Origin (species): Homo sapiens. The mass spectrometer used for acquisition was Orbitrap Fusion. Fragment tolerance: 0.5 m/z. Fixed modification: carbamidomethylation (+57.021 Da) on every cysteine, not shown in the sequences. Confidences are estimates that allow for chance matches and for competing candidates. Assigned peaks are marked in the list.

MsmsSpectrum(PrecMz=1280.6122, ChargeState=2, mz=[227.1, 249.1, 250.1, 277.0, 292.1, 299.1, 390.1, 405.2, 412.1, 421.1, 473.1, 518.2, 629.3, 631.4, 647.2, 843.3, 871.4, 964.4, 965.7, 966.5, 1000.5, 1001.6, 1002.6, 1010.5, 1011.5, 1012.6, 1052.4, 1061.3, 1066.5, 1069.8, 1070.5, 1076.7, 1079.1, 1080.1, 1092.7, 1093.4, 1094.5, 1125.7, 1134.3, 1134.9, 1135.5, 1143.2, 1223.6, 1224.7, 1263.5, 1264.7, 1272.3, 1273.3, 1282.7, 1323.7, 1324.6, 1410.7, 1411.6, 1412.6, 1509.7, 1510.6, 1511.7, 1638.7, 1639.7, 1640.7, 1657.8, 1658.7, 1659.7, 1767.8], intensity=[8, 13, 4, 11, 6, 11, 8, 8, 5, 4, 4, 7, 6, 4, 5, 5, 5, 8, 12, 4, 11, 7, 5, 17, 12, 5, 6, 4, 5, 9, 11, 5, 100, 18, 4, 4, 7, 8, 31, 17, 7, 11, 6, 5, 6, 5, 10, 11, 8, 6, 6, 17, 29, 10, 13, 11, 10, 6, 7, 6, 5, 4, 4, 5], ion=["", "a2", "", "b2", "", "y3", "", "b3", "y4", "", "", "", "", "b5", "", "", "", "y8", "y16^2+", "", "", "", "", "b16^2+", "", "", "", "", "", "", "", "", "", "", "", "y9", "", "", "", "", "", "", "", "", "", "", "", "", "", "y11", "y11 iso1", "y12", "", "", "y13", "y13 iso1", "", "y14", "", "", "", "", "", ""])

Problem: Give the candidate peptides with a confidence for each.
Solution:
1. LYQPEYQEVSTEEQR[Label:13C(6)15N(4)]EEISGK[Label:13C(6)15N(2)] (prob. 0.99)

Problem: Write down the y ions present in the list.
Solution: y3, y4, y8, y9, y11, y12, y13, y14 and y16.

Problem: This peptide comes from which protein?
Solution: Hypoxia up-regulated protein 1 (HYOU1, Q9Y4L1), residues 754 to 774.